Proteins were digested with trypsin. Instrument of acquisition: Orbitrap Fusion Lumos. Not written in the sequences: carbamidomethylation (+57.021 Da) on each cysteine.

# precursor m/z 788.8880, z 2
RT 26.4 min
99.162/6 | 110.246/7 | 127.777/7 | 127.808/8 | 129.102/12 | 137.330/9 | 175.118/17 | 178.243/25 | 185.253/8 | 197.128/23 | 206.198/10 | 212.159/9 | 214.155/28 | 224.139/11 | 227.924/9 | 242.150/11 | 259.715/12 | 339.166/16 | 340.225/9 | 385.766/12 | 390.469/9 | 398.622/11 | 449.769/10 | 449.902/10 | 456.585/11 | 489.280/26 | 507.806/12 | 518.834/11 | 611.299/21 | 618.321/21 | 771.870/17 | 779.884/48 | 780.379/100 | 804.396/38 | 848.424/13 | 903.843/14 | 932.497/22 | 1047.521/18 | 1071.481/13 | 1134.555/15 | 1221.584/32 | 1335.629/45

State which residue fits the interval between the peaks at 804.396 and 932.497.
The two peaks differ by 128.101; this matches lysine (K), residue mass 128.095.

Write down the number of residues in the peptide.
It has 13 residues.

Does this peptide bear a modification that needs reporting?
No modifications to list.

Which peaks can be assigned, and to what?
175.118 is y1, 489.280 is y4, 618.321 is y5, 804.396 is y6, 932.497 is y7, 1047.521 is y8, 1134.555 is y9, 1221.584 is y10, 611.299 is y10++, 1335.629 is y11, 242.150 is b2, 224.139 is b2-H2O, 339.166 is b3-NH3, 1071.481 is b9-NH3, 214.155 is a2, 779.884 is precursor-H2O++, 780.379 is precursor-NH3++

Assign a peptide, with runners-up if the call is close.
QLNSSDKWESINR (prob. 99%)

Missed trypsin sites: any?
Cleavage was missed after K7, for a total of 1.

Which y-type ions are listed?
y1, y4, y5, y6, y7, y8, y9, y10 and y11.

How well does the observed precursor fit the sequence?
m/z calculated: 788.8893. Resulting error: -1.7 ppm.